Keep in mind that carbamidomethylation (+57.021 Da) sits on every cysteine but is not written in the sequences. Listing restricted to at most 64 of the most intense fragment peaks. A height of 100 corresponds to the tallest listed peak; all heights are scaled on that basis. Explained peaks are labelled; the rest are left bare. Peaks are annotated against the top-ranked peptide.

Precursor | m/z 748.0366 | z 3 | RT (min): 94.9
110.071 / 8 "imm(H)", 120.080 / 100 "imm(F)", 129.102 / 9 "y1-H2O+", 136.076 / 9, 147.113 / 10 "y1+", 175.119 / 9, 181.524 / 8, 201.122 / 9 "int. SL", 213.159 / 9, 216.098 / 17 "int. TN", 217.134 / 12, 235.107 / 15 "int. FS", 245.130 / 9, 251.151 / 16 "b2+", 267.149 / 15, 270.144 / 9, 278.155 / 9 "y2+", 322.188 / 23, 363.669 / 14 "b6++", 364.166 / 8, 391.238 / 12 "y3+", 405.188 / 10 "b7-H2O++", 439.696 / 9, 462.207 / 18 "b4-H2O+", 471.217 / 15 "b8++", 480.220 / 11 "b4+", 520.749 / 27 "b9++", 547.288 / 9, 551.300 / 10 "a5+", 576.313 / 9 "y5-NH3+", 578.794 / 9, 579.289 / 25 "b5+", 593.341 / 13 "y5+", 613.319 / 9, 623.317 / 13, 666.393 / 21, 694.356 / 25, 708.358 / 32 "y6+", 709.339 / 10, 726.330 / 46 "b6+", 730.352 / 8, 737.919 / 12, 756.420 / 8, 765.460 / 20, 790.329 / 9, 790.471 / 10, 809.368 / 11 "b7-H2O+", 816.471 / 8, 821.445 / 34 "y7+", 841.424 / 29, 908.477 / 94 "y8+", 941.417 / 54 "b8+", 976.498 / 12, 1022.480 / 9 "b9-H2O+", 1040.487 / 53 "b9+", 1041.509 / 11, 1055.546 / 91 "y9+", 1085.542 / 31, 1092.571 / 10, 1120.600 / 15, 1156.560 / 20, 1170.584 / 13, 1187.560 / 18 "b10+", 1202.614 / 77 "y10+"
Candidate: LHNDVM[Oxidation]TNVFFSLDTTLMK (firm, 99%)
Molecular formula: C99H156N24O31S2; Theoretical neutral mass: 2241.0810 Da; Intensity explained: 67%; Bonds covered: 14 of 18; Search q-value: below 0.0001; Source protein: Rhoptry neck protein RON5 (RON5, S8ERS3); Residues: 809-827; Protein's organism: Toxoplasma gondii; Observed mass: 2241.088 Da; Order taken from the database: L1-H2, N3-D4, T7-N8

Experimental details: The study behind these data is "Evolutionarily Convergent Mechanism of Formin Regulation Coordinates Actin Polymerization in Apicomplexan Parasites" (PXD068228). The sample was taken from Toxoplasma gondii ME49. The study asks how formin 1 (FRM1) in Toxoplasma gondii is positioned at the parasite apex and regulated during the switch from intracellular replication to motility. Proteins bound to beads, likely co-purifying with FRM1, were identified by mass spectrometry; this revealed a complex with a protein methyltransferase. Conditions of this sample: strain: ME49; extract: in-gel tryptic digest. Enzymatic digestion was performed using trypsin. Run on Orbitrap Eclipse.